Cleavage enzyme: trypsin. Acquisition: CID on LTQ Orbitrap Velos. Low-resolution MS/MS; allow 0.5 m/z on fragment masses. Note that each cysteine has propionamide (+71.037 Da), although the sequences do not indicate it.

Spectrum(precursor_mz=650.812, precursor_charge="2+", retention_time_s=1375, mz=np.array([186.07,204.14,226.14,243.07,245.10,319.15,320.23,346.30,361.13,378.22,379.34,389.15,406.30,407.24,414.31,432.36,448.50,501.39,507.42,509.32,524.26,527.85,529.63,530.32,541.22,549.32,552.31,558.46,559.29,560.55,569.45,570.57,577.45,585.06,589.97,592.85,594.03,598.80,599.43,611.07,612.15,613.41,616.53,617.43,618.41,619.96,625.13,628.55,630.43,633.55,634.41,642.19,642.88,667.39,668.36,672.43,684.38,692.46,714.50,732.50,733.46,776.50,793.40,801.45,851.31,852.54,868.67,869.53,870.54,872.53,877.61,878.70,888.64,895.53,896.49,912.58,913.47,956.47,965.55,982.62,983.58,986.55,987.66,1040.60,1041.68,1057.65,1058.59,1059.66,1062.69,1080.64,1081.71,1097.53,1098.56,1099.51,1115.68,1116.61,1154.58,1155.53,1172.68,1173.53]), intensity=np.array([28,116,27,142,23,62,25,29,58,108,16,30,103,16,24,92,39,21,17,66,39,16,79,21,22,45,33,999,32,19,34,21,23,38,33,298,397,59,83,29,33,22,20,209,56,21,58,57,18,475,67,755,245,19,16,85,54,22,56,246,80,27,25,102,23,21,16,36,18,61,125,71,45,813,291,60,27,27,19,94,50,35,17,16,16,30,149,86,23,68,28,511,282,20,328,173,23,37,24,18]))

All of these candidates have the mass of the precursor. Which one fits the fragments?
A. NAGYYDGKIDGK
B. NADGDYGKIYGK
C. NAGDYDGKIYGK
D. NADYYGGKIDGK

NAGYYDGKIDGK (A). Matches among the b and y ions: 24 for A, 10 for B, 12 for C and 16 for D.

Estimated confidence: very high
Ions assigned: 558.46 y10^2+ | 895.53 y8 | 642.19 p-H2O^2+ | 1097.53 b10 | 594.03 y11^2+ | 1115.68 y10 | 896.49 y8 isotope | 732.50 y7 | 617.43 y6 | 1116.61 y10 isotope | 1058.59 y9 | 243.07 b3 | 877.61 y8-H2O | 204.14 y2 | 378.22 a4 | 406.30 b4 | 982.62 b9 | 432.36 y4 | 1059.66 y9 isotope | 599.43 y6-H2O | 733.46 y7 isotope | 878.70 y8-H2O isotope | 319.15 y3 | 618.41 y6 isotope | 714.50 y7-H2O | 684.38 b6 | 983.58 b9 isotope | 869.53 b8 | 552.31 b5-NH3 | 389.15 b4-NH3 | 186.07 b2 | 226.14 b3-NH3 | 414.31 y4-H2O | 1154.58 b11 | 541.22 a5 | 965.55 b9-NH3 | 870.54 b8 isotope | 1040.60 y9-H2O | 407.24 b4 isotope